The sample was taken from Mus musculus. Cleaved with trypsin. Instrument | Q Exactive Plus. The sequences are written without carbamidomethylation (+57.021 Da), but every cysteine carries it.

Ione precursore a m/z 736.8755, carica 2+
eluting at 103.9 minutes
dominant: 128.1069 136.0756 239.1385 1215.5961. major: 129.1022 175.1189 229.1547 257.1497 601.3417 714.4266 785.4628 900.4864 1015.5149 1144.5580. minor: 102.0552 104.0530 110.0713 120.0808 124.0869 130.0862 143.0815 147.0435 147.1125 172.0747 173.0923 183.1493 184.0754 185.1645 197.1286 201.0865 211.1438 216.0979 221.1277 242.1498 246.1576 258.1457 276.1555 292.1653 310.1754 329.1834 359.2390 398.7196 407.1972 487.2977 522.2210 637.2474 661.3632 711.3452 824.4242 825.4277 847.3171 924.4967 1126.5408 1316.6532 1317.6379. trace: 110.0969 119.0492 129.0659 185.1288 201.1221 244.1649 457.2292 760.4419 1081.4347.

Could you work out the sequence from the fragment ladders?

The precursor m/z of 736.8755 at charge 2+ translates to a neutral mass of 1471.736 Da.

The y ladder begins at 19.018 (water plus a proton) and is read from the C-terminus:
y1 175.1189: +156.1011 = R
y2 246.1576: +71.0387 = A
y3 359.2390: +113.0814 = L/I
y4 487.2977: +128.0587 = Q
y5 601.3417: +114.0440 = N
y6 714.4266: +113.0849 = L/I
y7 785.4628: +71.0362 = A
y8 900.4864: +115.0236 = D
y9 1015.5149: +115.0285 = D
y10 1144.5580: +129.0431 = E
y11 1215.5961: +71.0381 = A
y12 1316.6532: +101.0571 = T
Intact peptide (MH+) less the final y ion: 156.09 = possibly R, or G + V (order not shown)

For the b series, read from the N-terminus and start from a proton (1.007):
b2 258.1457: +257.1384 = possibly E + K, or R + T (order not shown)
b3 329.1834: +71.0377 = A

That gives [156.09]TAEDDALNQLAR; these steps do not settle the rest. Read L as L or I.

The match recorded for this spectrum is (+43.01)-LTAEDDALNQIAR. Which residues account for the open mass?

The gap of 156.09 is (+43.01)-L, calculated 156.090.
Peptide mass: 1471.727 Da (calculated).

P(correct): 0.85
Assignments: 102.0552 = immonium E, 129.1022 = a1, 175.1189 = y1, 246.1576 = y2, 258.1457 = b2, 329.1834 = b3, 359.2390 = y3, 487.2977 = y4, 601.3417 = y5, 714.4266 = y6, 785.4628 = y7, 900.4864 = y8, 1015.5149 = y9, 1126.5408 = y10-H2O, 1144.5580 = y10, 1215.5961 = y11, 1316.6532 = y12